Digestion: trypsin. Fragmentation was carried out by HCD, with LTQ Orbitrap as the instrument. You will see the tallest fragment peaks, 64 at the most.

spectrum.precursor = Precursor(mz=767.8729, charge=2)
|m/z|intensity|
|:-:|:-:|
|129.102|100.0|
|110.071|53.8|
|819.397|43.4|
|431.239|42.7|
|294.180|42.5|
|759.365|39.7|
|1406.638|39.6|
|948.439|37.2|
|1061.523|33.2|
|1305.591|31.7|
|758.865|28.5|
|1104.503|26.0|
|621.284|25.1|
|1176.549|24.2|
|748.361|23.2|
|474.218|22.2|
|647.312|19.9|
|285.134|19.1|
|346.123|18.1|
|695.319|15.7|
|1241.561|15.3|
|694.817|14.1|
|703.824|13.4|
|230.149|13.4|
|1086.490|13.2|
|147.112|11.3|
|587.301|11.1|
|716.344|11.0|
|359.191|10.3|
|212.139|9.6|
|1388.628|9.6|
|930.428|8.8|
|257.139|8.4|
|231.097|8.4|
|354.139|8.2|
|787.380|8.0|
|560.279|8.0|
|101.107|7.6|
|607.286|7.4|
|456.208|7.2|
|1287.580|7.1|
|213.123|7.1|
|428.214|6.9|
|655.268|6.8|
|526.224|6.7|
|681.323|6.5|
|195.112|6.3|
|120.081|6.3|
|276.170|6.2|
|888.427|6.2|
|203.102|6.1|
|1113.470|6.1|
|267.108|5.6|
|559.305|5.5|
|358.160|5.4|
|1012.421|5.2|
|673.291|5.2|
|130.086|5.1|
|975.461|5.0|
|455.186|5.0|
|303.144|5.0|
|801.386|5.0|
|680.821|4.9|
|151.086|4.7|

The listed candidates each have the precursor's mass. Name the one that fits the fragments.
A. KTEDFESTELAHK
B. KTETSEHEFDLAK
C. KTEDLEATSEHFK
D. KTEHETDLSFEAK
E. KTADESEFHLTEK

KTEDLEATSEHFK, listed as C. Matched b and y ion counts: 12 for A, 9 for B, 26 for C, 9 for D and 8 for E.

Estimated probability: 99%
Matched peaks: 147.112 [y1], 294.180 [y2], 431.239 [y3], 560.279 [y4], 647.312 [y5], 748.361 [y6], 819.397 [y7], 948.439 [y8], 1061.523 [y9], 1176.549 [y10], 1305.591 [y11], 1406.638 [y12], 703.824 [y12++], 230.149 [b2], 359.191 [b3], 474.218 [b4], 587.301 [b5], 716.344 [b6], 787.380 [b7], 888.427 [b8], 975.461 [b9], 1104.503 [b10], 1241.561 [b11], 621.284 [b11++], 1388.628 [b12], 694.817 [b12++], 129.102 [y1-H2O], 130.086 [y1-NH3], 276.170 [y2-H2O], 801.386 [y7-H2O], 930.428 [y8-H2O], 1287.580 [y11-H2O], 212.139 [b2-H2O], 213.123 [b2-NH3], 456.208 [b4-H2O], 1086.490 [b10-H2O], 101.107 [a1], 559.305 [a5], 758.865 [prec-H2O++], 203.102 [internal TE-CO], 231.097 [internal TE], 257.139 [internal HF-CO], 267.108 [internal EH], 285.134 [internal HF], 346.123 [internal TED], 354.139 [internal SEH], 358.160 [internal EDL], 455.186 [internal TSEH], 110.071 [imm. H], 120.081 [imm. F], 695.319 [b12++ isotope], 759.365 [prec-H2O++ isotope]